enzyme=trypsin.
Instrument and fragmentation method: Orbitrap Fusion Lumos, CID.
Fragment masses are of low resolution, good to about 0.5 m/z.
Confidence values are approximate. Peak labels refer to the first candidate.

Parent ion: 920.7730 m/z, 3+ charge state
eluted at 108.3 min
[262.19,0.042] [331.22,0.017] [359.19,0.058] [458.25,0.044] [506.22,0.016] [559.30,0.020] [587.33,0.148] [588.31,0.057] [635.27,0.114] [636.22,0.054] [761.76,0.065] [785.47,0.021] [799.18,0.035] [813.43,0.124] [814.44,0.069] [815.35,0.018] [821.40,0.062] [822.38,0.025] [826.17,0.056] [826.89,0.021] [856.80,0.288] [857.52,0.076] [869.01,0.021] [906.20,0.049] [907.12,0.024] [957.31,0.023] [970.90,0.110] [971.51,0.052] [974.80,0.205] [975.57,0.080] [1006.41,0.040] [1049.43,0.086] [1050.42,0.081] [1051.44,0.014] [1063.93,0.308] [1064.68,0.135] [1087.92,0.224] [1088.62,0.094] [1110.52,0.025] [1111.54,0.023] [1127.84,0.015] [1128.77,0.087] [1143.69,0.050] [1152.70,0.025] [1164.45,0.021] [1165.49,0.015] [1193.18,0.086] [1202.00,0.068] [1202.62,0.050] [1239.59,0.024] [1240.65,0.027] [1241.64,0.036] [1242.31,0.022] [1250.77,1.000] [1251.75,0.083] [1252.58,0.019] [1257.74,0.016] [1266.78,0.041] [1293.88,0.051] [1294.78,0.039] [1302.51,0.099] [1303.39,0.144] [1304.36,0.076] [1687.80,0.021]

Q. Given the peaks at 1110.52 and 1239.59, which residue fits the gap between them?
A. The spacing comes out at 129.07. That corresponds to glutamate (E), residue mass 129.04.

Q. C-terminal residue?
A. Arginine (R).

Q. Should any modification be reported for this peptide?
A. Yes, specifically a TMT 6/10/11-plex tag on the N-terminus and a TMT 6/10/11-plex tag on K10.

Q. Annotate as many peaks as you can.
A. y2 +SR 262.19, y4 +ED 506.22, y5 +E 635.27, y7 +AD 821.40, y9 +VE 1049.43, y10 +D 1164.45, y12^2 +EK[+229.1629] 826.17, y15^2 +PAE 974.80, y17^2 +PE 1087.92, b2 +[+229.1629]-EV 458.25, b3 +E 587.33, b5 +PE 813.43, b8 +PAE 1110.52, b9 +E 1239.59, b10^2 +K[+229.1629] 799.18, b11^2 +D 856.80, b12^2 +V 906.20, b13^2 +E 970.90, b15^2 +AD 1063.93, b19^2 1293.88, a1 331.22, a3 559.30, a5 785.47, b3 M+1 588.31, y5 M+1 636.22, b5 M+1 814.44, y7 M+1 822.38, y10 M+1 1165.49

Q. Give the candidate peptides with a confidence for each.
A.
1. [+229.1629]-EVEPEPAEEK[+229.1629]DVEADEEDSR (99%)

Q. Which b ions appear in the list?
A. b2, b3, b5, b8, b9, b10, b11, b12, b13, b15 and b19.